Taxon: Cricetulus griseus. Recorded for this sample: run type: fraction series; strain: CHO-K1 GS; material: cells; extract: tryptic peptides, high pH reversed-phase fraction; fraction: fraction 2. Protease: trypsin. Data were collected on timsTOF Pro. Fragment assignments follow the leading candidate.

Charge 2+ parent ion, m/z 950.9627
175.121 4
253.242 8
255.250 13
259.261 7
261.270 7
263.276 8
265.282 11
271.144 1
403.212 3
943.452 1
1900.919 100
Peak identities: 1900.919 [precursor] | 175.121 [y1] | 403.212 [y3]
Top hit: (tmtpro)-IC(cam)NAYTELNDPMR
How sure: possible, 60%
Not ruled out: none found
Measured neutral mass: 1899.911 Da